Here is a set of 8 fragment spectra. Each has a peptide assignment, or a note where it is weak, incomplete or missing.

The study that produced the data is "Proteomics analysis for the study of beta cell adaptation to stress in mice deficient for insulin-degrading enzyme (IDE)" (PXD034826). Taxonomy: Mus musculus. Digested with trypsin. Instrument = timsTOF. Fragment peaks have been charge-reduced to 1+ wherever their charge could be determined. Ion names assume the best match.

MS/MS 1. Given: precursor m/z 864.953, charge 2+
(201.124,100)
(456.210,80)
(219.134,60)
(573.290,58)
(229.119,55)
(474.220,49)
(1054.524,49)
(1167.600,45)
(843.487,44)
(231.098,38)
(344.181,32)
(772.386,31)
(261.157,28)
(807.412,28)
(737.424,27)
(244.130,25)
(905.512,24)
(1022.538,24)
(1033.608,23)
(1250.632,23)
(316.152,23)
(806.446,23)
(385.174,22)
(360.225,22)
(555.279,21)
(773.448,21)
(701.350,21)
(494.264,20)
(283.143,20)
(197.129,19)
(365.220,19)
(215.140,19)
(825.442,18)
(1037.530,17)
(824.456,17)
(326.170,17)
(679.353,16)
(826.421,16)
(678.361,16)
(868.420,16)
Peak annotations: a2+ = 201.124, b5-H2O+ = 456.210, y2+ = 219.134, b6+ = 573.290, b2+ = 229.119, b5+ = 474.220, b11+ = 1054.524, b12+ = 1167.600, y8+ = 843.487, int. TE = 231.098, int. LTE = 344.181, b8+ = 772.386, b13-H2O+ = 1250.632, b3+ = 316.152, b4-H2O+ = 385.174, b6-H2O+ = 555.279, b7+ = 701.350, int. ANP = 283.143, int. LT-H2O = 197.129, int. LT = 215.140, int. LTE-H2O = 326.170, b9-H2O+ = 868.420
What it could be:
1. DISSAVQANPALTELSL - confident, 99%
Formula: C74H125N19O28; Calculated monoisotopic mass: 1727.8941 Da; Measured neutral mass: 1727.891 Da

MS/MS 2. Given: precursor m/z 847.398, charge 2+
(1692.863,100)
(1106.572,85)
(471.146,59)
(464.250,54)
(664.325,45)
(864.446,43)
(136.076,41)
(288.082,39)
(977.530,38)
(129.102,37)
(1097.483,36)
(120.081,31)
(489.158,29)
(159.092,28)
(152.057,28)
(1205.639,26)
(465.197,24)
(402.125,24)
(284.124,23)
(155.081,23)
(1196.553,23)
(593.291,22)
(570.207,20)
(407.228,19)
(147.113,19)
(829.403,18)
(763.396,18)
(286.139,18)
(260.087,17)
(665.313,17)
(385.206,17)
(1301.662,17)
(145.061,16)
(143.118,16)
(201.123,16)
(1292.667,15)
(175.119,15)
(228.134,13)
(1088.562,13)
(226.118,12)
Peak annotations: y10+ = 1106.572, b4-H2O+ = 471.146, y4+ = 464.250, y6+ = 664.325, y8+ = 864.446, immonium Y = 136.076, b2+ = 288.082, y9+ = 977.530, y1-H2O+ = 129.102, b4+ = 489.158, y11+ = 1205.639, b3+ = 402.125, int. EGP = 284.124, int. GP = 155.081, y5+ = 593.291, y3+ = 407.228, y1+ = 147.113, y7+ = 763.396, a2+ = 260.087, a1+ = 145.061, int. TV = 201.123, y12+ = 1292.667, y10-H2O+ = 1088.562
What it could be:
1. [+57.0215]-DDNSVELTVAEGPYK - possible, 60%
2. DD[+57.0215]NSVELTVAEGPYK - unlikely, 5%
3. D[+57.0215]DNSVELTVAEGPYK - unlikely, 5%
Same sequence; the site is what is uncertain.
Measured neutral mass: 1692.781 Da

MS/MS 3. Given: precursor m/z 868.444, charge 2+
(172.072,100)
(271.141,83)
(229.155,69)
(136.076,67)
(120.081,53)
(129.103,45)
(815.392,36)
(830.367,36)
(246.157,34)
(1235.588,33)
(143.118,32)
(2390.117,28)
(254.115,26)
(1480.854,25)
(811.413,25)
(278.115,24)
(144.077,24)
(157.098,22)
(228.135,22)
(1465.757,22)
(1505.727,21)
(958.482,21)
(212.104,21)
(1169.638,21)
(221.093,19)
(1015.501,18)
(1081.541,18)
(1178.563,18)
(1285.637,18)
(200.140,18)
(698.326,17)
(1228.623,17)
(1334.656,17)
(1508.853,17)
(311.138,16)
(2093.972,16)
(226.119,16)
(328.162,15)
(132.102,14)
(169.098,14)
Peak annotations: b2+ = 172.072, b3+ = 271.141, immonium Y = 136.076, immonium F = 120.081, int. GV-CO = 129.103, b3-NH3+ = 254.115, y15++ = 811.413, int. GYG = 278.115, a2+ = 144.077, int. GV = 157.098, y13+ = 1465.757, b14+ = 1505.727, int. GY = 221.093, b10+ = 1081.541, b12+ = 1285.637, b11+ = 1228.623, b4-NH3+ = 311.138, b4+ = 328.162, y1+ = 132.102
What it could be:
1. NGVGLEFNHLFGYGVL - confident, 99%
Formula: C82H118N20O22; Calculated monoisotopic mass: 1734.8730 Da; Measured neutral mass: 1734.873 Da

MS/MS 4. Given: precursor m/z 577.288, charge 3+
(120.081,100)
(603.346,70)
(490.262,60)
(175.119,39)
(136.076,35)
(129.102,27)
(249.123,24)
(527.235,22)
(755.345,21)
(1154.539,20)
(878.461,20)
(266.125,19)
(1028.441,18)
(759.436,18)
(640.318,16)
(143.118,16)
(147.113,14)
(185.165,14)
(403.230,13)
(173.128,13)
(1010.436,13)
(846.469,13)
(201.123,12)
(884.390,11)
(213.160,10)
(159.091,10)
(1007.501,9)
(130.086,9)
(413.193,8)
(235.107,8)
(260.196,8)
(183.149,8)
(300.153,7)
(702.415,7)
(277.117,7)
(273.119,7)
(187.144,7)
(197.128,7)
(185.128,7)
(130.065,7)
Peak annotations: immonium F = 120.081, y5+ = 603.346, y4+ = 490.262, y1+ = 175.119, b4+ = 527.235, b6+ = 755.345, b2+ = 266.125, b9+ = 1028.441, y7+ = 759.436, b5+ = 640.318, int. VL-CO = 185.165, y3+ = 403.230, int. LS-CO = 173.128, b9-H2O+ = 1010.436, y8+ = 846.469, int. LS = 201.123, b7+ = 884.390, int. VL = 213.160, b3+ = 413.193, y6+ = 702.415, y2-NH3+ = 273.119
What it could be:
1. [+57.0215]-AHFNLDESGVLSLDR - likely, 70%
Measured neutral mass: 1728.842 Da

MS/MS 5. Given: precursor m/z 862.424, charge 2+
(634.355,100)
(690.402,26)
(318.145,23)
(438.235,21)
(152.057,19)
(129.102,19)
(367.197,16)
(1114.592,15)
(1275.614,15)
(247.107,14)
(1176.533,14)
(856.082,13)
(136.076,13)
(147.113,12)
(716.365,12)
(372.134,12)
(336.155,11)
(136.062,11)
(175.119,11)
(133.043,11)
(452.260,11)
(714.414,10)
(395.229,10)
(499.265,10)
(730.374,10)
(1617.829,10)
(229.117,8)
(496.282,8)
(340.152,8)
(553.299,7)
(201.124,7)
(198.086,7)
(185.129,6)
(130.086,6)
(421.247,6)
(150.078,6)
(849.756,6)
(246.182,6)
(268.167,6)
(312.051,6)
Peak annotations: b3-H2O+ = 318.145, y1-H2O+ = 129.102, y10+ = 1275.614, b2-H2O+ = 247.107, y9+ = 1176.533, immonium Y = 136.076, y1+ = 147.113, b3+ = 336.155, y12++ = 730.374, y1-NH3+ = 130.086, y2+ = 246.182
What it could be:
1. YTALVDQEEK[+57.0215]EDVK - unlikely, 10%
2. YTALVDQEEKE[+57.0215]DVK - unlikely, 5%
3. YTALVDQE[+57.0215]EKEDVK - unlikely, 5%
4. YTALVDQEE[+57.0215]KEDVK - unlikely, 5%
Same sequence; the site is what is uncertain.
Measured neutral mass: 1722.833 Da

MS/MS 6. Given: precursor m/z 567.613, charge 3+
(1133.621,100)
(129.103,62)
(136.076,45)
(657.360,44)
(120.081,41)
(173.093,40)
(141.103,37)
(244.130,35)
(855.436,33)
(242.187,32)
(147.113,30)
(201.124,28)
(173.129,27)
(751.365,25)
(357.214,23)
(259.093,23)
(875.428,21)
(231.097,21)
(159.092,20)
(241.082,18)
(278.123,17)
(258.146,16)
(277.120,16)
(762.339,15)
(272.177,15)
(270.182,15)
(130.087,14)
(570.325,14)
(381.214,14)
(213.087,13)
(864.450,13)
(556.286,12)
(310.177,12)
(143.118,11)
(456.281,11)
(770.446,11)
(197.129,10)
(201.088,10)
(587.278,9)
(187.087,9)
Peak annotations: y1-H2O+ = 129.103, y2-NH3+ = 244.130, y8+ = 855.436, y1+ = 147.113, immonium W = 159.092, a2+ = 272.177, y1-NH3+ = 130.087, y5+ = 556.286
What it could be:
1. LWDTGSSVGEITGHNK - possible, 60%
Measured neutral mass: 1699.817 Da

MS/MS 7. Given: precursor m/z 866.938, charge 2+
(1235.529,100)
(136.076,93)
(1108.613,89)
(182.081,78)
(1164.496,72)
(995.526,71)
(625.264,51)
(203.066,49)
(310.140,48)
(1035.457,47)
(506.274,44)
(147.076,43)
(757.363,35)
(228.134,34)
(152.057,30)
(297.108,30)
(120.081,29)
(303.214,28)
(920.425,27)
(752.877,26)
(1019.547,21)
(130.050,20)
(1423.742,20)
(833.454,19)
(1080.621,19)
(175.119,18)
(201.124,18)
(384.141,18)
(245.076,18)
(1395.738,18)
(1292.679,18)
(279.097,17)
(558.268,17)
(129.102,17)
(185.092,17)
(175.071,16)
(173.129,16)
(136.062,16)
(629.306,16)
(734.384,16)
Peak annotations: immonium Y = 136.076, b10+ = 1108.613, b9+ = 995.526, y5+ = 625.264, y2+ = 310.140, y1+ = 147.076, y1-NH3+ = 130.050, b13+ = 1423.742, a10+ = 1080.621, a13+ = 1395.738
What it could be:
1. VLSRPNAQELPSMYQ - probable, 90%
Formula: C75H121N21O24S; Calculated monoisotopic mass: 1731.8614 Da; Measured neutral mass: 1731.861 Da

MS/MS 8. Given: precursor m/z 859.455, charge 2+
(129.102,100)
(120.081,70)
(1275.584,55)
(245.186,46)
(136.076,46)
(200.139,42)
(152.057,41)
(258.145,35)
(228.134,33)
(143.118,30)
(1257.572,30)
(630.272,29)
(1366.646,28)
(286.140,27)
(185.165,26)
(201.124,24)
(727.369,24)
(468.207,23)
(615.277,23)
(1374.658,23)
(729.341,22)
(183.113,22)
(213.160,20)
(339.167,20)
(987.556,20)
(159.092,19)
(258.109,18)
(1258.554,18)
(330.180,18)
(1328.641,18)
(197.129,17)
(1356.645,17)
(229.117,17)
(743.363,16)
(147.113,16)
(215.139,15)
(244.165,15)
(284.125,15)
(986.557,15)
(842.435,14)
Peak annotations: immonium F = 120.081, b11+ = 1275.584, y2+ = 245.186, a2+ = 200.139, b2+ = 228.134, b11-H2O+ = 1257.572, b6-H2O+ = 727.369, b4-NH3+ = 468.207, b5-NH3+ = 615.277, b12+ = 1374.658, b3-NH3+ = 339.167, b11-NH3+ = 1258.554, b12-H2O+ = 1356.645
What it could be:
1. QVQEFLKDGDDVVII - probable, 90%
Formula: C77H124N18O26; Calculated monoisotopic mass: 1716.8934 Da; Measured neutral mass: 1716.895 Da